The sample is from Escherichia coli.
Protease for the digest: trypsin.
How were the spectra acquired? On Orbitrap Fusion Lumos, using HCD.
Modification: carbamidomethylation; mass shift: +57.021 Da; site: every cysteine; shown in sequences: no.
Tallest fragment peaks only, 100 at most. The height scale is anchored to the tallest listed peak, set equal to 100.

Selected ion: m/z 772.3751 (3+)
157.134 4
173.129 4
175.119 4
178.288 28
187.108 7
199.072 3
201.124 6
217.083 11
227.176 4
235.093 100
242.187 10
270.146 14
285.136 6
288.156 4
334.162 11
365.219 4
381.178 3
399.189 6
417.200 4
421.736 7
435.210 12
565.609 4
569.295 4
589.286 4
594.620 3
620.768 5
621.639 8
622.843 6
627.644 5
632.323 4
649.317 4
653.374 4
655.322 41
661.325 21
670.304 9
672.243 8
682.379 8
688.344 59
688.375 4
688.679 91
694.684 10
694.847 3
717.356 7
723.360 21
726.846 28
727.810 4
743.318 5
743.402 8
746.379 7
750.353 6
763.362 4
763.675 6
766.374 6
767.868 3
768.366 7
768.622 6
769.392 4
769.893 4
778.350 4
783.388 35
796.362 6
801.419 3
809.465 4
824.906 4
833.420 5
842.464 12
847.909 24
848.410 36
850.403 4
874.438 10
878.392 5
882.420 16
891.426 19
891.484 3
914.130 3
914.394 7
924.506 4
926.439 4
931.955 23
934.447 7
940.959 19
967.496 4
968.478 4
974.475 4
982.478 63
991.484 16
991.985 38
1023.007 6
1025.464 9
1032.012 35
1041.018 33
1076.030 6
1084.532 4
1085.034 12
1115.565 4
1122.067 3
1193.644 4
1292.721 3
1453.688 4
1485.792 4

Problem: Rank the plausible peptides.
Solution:
1) SGM[Oxidation]HQDVPKEDVIIESVTVSE [99%]

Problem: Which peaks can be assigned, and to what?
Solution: {"y2": 235.093, "y3": 334.162, "y4": 435.210, "y7": 750.353, "b6": 672.243, "b11++": 620.768, "b12++": 670.304, "b13++": 726.846, "b14++": 783.388, "b15++": 847.909, "b16++": 891.426, "b17++": 940.959, "b18++": 991.484, "b19++": 1041.018, "b20++": 1084.532, "y2-H2O": 217.083, "y4-H2O": 417.200, "b16-H2O++": 882.420, "b17-H2O++": 931.955, "b18-H2O++": 982.478, "b19-H2O++": 1032.012, "b20-NH3++": 1076.030, "precursor-H2O+++": 766.374, "internal-VT-CO": 173.129, "internal-SV": 187.108, "internal-VT": 201.124, "internal-II": 227.176, "internal-SVT-H2O": 270.146, "internal-SVT": 288.156, "internal-PKEDV": 569.295, "internal-PKEDVI": 682.379, "b15++ iso1": 848.410, "b18++ iso1": 991.985}